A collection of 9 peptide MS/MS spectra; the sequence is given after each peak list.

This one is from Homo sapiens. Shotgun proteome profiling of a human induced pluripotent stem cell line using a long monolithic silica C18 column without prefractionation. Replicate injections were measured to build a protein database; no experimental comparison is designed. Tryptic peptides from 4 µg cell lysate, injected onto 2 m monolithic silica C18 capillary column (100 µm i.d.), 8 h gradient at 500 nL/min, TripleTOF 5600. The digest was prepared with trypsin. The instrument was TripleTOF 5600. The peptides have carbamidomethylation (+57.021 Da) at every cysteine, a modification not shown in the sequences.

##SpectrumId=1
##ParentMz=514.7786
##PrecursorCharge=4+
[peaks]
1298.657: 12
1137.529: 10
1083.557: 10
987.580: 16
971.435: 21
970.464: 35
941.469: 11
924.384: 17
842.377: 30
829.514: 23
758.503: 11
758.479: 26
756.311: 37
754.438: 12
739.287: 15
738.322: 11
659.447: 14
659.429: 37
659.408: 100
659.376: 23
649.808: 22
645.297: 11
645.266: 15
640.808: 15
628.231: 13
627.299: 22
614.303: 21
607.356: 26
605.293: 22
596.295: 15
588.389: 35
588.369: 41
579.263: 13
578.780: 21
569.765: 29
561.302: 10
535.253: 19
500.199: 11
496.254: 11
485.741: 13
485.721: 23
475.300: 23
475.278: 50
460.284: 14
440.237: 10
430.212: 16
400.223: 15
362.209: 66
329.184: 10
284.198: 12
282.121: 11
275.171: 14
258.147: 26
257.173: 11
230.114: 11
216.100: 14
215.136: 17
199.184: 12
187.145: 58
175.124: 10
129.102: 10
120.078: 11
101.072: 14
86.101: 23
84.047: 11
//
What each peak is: 275.171 [y2 +QK], 362.209 [y3 +S], 475.278 [y4 +L], 588.369 [y5 +L], 659.408 [y6 +A], 758.479 [y7 +V], 829.514 [y8 +A], 987.580 [y10 +SA], 215.136 [b2 +TL], 496.254 [b5 +GSH], 627.299 [b6 +M], 842.377 [b8 +SQ], 485.721 [b9²⁺ +Q], 535.253 [b10²⁺ +V], 578.780 [b11²⁺ +S], 614.303 [b12²⁺ +A], 649.808 [b13²⁺ +A], 129.102 [y1-H2O], 258.147 [y2-NH3], 569.765 [b11-H2O²⁺], 605.293 [b12-H2O²⁺], 640.808 [b13-H2O²⁺], 187.145 [a2], 230.114 [internal-SAA], 282.121 [internal-GSH], 284.198 [internal-VAL], 329.184 [internal-LSQ], 101.072 [imm(Q)]
First choice: TLGSHMSQQVSAAVALLSQK
Estimated probability: 0.99
Modifications: none | Theoretical neutral mass: 2055.0783 Da | Explained intensity: 55% | Cleavages seen: 14 of 19 | Taxon: Homo sapiens | Stretches of unproven order: T1-L2, G3-H5, S7-Q8, Q19-K20

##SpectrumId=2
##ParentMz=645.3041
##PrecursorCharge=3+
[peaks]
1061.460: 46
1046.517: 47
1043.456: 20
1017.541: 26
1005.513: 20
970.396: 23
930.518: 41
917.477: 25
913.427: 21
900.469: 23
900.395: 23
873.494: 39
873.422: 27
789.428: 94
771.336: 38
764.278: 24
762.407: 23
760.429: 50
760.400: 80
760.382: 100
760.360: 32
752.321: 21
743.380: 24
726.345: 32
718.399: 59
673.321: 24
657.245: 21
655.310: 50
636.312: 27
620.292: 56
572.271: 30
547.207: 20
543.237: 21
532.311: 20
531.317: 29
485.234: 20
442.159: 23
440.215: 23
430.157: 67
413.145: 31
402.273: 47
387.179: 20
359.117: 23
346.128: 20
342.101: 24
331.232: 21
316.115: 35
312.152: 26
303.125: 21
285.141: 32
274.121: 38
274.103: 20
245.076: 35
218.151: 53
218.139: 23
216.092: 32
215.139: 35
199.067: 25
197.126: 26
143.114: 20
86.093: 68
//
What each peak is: 218.151 [y2 +AK], 331.232 [y3 +I], 402.273 [y4 +A], 531.317 [y5 +E], 760.382 [y7 +ND], 1017.541 [y10 +SGL], 572.271 [b5], 673.321 [b6 +T], 440.215 [b4-H2O], 655.310 [b6-H2O], 215.139 [a2], 274.103 [internal-ESG], 316.115 [internal-DEA], 346.128 [internal-TDE], 430.157 [internal-NDEA]
First choice: ELSQNTDESGLNDEAIAK
Estimated probability: 0.90
Modifications: none | Theoretical neutral mass: 1932.8912 Da | Explained intensity: 28% | Cleavages seen: 8 of 17 | Taxon: Homo sapiens | Stretches of unproven order: E1-N5, D7-E8, S9-L11, N12-D13, A17-K18

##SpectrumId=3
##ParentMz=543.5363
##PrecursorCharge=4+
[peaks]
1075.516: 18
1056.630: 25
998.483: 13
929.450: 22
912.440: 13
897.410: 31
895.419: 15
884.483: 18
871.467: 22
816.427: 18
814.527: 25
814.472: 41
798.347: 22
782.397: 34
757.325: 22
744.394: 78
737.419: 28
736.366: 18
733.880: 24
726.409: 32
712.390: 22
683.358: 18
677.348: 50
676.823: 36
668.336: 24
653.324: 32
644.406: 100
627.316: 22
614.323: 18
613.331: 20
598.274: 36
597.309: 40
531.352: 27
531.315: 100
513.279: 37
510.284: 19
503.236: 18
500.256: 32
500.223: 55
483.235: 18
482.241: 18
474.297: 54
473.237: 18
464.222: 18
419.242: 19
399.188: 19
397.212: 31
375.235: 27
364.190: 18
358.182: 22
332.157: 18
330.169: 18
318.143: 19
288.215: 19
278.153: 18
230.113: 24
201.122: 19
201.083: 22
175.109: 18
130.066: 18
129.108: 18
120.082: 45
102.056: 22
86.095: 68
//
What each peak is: 375.235 [y3 +SIR], 474.297 [y4 +V], 531.315 [y5 +G], 644.406 [y6 +L], 814.527 [y8 +GL], 1056.630 [y11 +GGQ], 929.450 [b9], 613.331 [y12-NH3²⁺], 726.409 [y14-H2O²⁺], 399.188 [b4-H2O], 798.347 [b8-H2O], 912.440 [b9-NH3], 102.056 [a1], 86.095 [imm(L/I)]
First choice: ETSVTPSNLWGGQGLLGVSIR
Estimated probability: 0.90
Modifications: none | Theoretical neutral mass: 2170.1382 Da | Explained intensity: 30% | Cleavages seen: 7 of 20 | Taxon: Homo sapiens | Stretches of unproven order: E1-L9, G11-Q13, G14-L15, S19-R21

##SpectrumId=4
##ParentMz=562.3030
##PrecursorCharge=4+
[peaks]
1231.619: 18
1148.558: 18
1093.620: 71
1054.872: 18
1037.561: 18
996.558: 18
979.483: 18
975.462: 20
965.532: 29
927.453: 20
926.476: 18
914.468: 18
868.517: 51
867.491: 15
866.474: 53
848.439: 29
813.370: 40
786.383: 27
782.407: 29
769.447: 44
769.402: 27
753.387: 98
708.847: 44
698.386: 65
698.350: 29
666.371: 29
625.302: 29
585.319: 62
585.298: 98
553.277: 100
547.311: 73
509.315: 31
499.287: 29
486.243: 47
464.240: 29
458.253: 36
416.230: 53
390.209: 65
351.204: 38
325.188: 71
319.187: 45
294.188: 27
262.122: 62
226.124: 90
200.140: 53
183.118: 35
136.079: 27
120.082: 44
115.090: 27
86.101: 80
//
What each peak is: 351.204 [y3 +GFK], 698.386 [y6 +LSF], 996.558 [y9 +QVA], 1093.620 [y10 +P], 547.311 [y10²⁺], 486.243 [b4], 585.298 [b5 +V], 926.476 [b8 +NNL], 325.188 [internal-NLP], 120.082 [imm(F)]
First choice: (pyro)-QIFNVNNLNLPQVALSFGFK
Estimated probability: 0.90
Modifications: cyclisation to pyroglutamate on the N-terminus | Theoretical neutral mass: 2245.1895 Da | Explained intensity: 26% | Cleavages seen: 7 of 19 | Taxon: Homo sapiens | Stretches of unproven order: Q1-N4, N6-L8, N9-L10, Q12-A14, L15-F17, G18-K20

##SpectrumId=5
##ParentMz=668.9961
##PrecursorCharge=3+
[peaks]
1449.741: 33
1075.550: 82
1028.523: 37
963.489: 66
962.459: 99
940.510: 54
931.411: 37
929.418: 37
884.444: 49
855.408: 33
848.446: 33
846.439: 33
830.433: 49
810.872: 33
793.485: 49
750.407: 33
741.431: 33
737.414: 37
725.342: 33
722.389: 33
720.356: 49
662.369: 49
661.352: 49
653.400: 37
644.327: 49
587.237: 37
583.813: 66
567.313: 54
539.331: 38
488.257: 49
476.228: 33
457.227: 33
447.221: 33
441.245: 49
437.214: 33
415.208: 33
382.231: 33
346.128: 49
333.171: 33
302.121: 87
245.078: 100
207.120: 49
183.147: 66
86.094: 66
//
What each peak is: 661.352 [y6], 962.459 [y8 +DW], 1075.550 [y9 +L], 725.342 [y12²⁺ +CTL], 830.433 [y14²⁺ +PL], 245.078 [b2 +DE], 346.128 [b3 +T], 644.327 [y6-NH3], 415.208 [y7-H2O²⁺], 488.257 [internal-LCTL], 86.094 [imm(L/I)]
First choice: DETPLCTLLDWQDSLAK
Estimated probability: 0.90
Modifications: only the fixed ones | Theoretical neutral mass: 2003.9510 Da | Explained intensity: 32% | Cleavages seen: 6 of 16 | Taxon: Homo sapiens | Stretches of unproven order: D1-E2, P4-L5, C6-L8, D10-W11, Q12-K17

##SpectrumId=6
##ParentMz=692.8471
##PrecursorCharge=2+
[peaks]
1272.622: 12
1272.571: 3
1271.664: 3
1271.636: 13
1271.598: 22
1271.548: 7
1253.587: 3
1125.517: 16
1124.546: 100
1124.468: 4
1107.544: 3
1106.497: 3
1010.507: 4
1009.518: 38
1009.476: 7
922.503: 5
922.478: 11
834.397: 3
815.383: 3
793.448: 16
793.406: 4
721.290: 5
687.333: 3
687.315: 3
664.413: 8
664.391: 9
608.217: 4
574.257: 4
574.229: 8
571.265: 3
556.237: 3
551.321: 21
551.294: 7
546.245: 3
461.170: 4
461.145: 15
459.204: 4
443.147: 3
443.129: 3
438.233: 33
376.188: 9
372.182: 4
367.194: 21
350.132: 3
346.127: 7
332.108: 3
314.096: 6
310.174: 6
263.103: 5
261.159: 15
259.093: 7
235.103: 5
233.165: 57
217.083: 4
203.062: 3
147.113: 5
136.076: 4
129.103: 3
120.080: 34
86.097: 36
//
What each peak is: 147.113 [y1 +K], 310.174 [y2 +Y], 367.194 [y3 +G], 438.233 [y4 +A], 551.321 [y5 +L], 664.413 [y6 +I], 793.448 [y7 +E], 922.478 [y8 +E], 1009.518 [y9 +S], 1124.546 [y10 +D], 1271.598 [y11 +F], 261.159 [b2 +IF], 376.188 [b3 +D], 721.290 [b6 +SEE], 834.397 [b7 +I], 129.103 [y1-H2O], 1253.587 [y11-H2O], 574.257 [b5-H2O], 233.165 [a2], 217.083 [internal-SE], 259.093 [internal-EE], 263.103 [internal-FD], 314.096 [internal-DSE-H2O], 332.108 [internal-DSE], 350.132 [internal-FDS], 86.097 [imm(L/I)], 120.080 [imm(F)], 136.076 [imm(Y)]
First choice: IFDSEEILAGYK
Estimated probability: 0.99
Modifications: none | Theoretical neutral mass: 1383.6922 Da | Explained intensity: 73% | Cleavages seen: 11 of 11 | Taxon: Homo sapiens | Stretches of unproven order: none

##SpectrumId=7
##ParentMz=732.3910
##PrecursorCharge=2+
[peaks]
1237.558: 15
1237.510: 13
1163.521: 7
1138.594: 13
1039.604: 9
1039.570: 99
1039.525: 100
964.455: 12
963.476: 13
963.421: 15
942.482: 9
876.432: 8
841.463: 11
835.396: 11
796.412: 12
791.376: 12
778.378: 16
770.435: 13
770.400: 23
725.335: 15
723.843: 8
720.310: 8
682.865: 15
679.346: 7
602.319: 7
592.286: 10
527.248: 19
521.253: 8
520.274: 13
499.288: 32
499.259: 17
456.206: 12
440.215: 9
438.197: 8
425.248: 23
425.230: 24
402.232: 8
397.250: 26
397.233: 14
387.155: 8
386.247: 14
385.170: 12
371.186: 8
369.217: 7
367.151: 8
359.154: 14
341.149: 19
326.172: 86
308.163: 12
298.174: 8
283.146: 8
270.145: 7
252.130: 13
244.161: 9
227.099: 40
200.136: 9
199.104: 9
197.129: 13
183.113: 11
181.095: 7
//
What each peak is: 244.161 [y2 +PK], 386.247 [y4 +AA], 602.319 [y6 +TD], 770.400 [y8 +PA], 942.482 [y10 +TA], 1039.525 [y11 +P], 520.274 [y11²⁺], 1138.594 [y12 +V], 682.865 [y14²⁺ +PE], 197.129 [b2 +VP], 326.172 [b3 +E], 369.217 [y4-NH3], 308.163 [b3-H2O], 298.174 [a3], 270.145 [internal-PTA], 359.154 [internal-ATDA], 385.170 [internal-PATD], 456.206 [internal-PATDA], 527.248 [internal-PATDAA]
First choice: VPEVPTAPATDAAPK
Estimated probability: 0.99
Modifications: none | Theoretical neutral mass: 1462.7668 Da | Explained intensity: 39% | Cleavages seen: 9 of 14 | Taxon: Homo sapiens | Stretches of unproven order: T6-A7, P8-A9, T10-D11, P14-K15

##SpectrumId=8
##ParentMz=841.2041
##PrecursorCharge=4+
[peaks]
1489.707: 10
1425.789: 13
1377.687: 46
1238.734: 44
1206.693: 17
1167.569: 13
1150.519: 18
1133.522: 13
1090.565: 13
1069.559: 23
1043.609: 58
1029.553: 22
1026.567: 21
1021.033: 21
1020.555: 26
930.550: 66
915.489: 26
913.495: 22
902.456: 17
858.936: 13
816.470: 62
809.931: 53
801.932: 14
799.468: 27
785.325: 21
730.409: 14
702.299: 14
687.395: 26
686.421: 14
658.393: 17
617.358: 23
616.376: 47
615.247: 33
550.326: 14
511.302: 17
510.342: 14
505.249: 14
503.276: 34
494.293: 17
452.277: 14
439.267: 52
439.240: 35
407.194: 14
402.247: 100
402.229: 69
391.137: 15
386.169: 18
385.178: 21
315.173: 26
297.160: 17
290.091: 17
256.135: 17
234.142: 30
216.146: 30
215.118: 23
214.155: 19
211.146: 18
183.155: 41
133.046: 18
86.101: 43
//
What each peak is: 234.142 [y2 +SK], 402.229 [y4 +PA], 503.276 [y5 +T], 616.376 [y6 +L], 816.470 [y8 +SI], 1043.609 [y10 +IN], 1206.693 [y11 +Y], 1167.569 [b10], 809.931 [b14²⁺], 799.468 [y8-NH3], 913.495 [y9-NH3], 1026.567 [y10-NH3], 615.247 [b5-NH3], 1150.519 [b10-NH3], 1069.559 [b19-H2O²⁺], 214.155 [a2]
First choice: QLCETSTPLHPQLLPLIDVYINSILTPASK
Estimated probability: 0.90
Modifications: only the fixed ones | Theoretical neutral mass: 3360.8003 Da | Explained intensity: 34% | Cleavages seen: 9 of 29 | Taxon: Homo sapiens | Stretches of unproven order: Q1-H10, P11-L14, P15-V19, I21-N22, S23-I24, P27-A28, S29-K30

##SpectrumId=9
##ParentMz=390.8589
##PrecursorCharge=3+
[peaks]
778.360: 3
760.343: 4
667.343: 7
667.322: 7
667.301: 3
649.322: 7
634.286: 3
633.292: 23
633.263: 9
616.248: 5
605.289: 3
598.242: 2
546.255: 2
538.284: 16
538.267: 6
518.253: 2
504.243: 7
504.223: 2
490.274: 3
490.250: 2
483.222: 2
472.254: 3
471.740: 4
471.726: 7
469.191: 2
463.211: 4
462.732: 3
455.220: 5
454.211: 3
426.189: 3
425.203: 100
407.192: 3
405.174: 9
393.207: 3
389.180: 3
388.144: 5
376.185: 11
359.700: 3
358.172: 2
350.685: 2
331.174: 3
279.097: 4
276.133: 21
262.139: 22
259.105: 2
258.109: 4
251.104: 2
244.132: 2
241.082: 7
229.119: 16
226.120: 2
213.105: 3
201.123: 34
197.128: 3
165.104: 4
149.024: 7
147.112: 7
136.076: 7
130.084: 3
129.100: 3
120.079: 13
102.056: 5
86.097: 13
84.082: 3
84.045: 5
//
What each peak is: 147.112 [y1 +K], 262.139 [y2 +D], 425.203 [y3 +Y], 213.105 [y3²⁺], 538.284 [y4 +I], 667.322 [y5 +E], 471.726 [y7²⁺ +FQ], 229.119 [b2 +DI], 376.185 [b3 +F], 504.243 [b4 +Q], 633.292 [b5 +E], 129.100 [y1-H2O], 244.132 [y2-H2O], 407.192 [y3-H2O], 649.322 [y5-H2O], 778.360 [y6-NH3], 462.732 [y7-H2O²⁺], 463.211 [y7-NH3²⁺], 358.172 [b3-H2O], 201.123 [a2], 605.289 [a5], 258.109 [internal-QE], 276.133 [internal-FQ], 279.097 [internal-YD], 405.174 [internal-FQE], 84.045 [imm(E-H2O)], 86.097 [imm(L/I)], 102.056 [imm(E)], 120.079 [imm(F)], 136.076 [imm(Y)]
First choice: DIFQEIYDK
Estimated probability: 0.99
Modifications: none | Theoretical neutral mass: 1169.5605 Da | Explained intensity: 74% | Cleavages seen: 7 of 8 | Taxon: Homo sapiens | Stretches of unproven order: D1-I2